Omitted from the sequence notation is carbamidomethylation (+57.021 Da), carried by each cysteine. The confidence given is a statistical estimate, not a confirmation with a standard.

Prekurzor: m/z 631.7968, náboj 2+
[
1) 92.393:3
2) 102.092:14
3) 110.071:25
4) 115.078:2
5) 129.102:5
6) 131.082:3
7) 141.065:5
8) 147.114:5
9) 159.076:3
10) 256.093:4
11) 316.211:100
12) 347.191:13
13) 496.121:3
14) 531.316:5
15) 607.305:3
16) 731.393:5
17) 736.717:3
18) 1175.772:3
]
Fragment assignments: 147.114 -> y1 +K, 347.191 -> y3 +AE, 531.316 -> y5 +AI, 731.393 -> y7 +AE, 159.076 -> b2 +GT, 129.102 -> y1-H2O, 141.065 -> b2-H2O, 256.093 -> b3-H2O, 131.082 -> a2
What it could be:
  GTDSGNAEAIAEK - fairly confident
Chemical formula: C50H83N15O23
Theoretical neutral mass: 1261.5786 Da
Share of listed intensity explained: 23%
Bonds covered: 5 of 12
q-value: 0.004
Protein: Flavodoxin (fldA, O25776)
Location: 9-21
Observed mass: 1261.579 Da

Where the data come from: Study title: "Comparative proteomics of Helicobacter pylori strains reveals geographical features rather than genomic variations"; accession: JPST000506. The protease used was trypsin.